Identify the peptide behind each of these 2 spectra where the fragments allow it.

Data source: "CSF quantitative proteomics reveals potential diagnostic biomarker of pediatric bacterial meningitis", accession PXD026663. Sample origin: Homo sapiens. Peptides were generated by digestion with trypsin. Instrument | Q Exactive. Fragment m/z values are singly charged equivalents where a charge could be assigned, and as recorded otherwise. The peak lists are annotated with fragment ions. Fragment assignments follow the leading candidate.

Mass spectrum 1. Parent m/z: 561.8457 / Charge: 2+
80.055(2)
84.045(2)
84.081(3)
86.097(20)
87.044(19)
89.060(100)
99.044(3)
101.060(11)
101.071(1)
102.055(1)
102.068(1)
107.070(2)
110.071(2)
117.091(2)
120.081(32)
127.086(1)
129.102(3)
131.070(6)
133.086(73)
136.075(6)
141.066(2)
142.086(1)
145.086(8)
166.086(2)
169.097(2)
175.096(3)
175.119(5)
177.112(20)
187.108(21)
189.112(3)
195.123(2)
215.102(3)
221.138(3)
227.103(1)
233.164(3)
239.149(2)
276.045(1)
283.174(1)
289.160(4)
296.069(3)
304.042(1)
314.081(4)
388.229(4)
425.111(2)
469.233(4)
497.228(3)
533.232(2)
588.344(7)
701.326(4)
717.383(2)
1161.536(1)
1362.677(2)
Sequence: not identified

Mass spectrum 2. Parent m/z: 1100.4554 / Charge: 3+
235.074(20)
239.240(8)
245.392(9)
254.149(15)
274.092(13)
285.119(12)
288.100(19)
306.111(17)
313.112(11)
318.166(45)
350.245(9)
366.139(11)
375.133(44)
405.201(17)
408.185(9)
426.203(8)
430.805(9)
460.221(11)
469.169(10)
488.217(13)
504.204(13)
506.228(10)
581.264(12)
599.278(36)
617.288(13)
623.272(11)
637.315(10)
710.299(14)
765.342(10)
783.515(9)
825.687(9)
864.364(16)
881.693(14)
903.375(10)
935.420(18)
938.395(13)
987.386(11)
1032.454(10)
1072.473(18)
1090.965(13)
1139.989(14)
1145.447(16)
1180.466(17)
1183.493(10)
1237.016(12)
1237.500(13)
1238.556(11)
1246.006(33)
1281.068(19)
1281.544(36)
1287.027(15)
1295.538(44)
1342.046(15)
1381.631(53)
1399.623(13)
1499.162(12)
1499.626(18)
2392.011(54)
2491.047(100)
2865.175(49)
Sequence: no confident match